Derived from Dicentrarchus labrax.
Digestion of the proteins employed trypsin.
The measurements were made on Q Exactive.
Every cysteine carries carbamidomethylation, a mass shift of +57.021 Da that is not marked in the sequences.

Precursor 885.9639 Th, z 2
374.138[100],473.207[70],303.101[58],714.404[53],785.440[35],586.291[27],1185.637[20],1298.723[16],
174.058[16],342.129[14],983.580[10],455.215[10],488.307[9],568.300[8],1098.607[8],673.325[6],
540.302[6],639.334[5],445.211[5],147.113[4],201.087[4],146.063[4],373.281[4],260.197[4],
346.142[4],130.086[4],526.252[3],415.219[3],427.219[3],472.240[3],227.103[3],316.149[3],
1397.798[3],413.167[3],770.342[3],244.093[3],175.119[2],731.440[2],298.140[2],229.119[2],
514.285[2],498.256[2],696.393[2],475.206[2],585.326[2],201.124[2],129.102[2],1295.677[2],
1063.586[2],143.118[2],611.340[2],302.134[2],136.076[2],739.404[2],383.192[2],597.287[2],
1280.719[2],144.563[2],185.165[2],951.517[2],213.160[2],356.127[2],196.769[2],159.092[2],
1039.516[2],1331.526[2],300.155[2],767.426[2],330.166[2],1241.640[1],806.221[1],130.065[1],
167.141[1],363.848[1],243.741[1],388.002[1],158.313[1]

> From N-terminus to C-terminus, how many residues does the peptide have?
Peptide length = 16 residues.

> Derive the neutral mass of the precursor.
The m/z less the proton mass (1.00728), all multiplied by 2, is 1769.913 Da.

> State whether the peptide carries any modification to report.
Yes, it is modified: acetylation on the N-terminus.

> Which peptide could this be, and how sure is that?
{"(ac)-MEAVLSDVVAPEDLLK": 0.99}

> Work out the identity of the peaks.
y1-H2O = 129.102; y1-NH3 = 130.086; a1 = 146.063; y1 = 147.113; b1 = 174.058; internal VL-CO = 185.165; internal EA = 201.087; internal LS = 201.124; internal VL = 213.160; internal PE = 227.103; internal DL = 229.119; y2 = 260.197; internal APE = 298.140; internal EAV = 300.155; internal SDV = 302.134; b2 = 303.101; internal LSD = 316.149; internal PED = 342.129; a3 = 346.142; b3-H2O = 356.127; y3 = 373.281; b3 = 374.138; internal APED = 413.167; internal VLSD = 415.219; a4 = 445.211; internal PEDL = 455.215; b4 = 473.207; y4 = 488.307; internal PEDLL = 568.300; b5 = 586.291; b6 = 673.325; y6-H2O = 696.393; y6 = 714.404; y7-H2O = 767.426; b7-H2O = 770.342; y7 = 785.440; y9 = 983.580; b10-H2O = 1039.516; y10 = 1098.607; y11 = 1185.637; y12-H2O = 1280.719; y12 = 1298.723; y13 = 1397.798

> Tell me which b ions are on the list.
b1, b2, b3, b4, b5 and b6.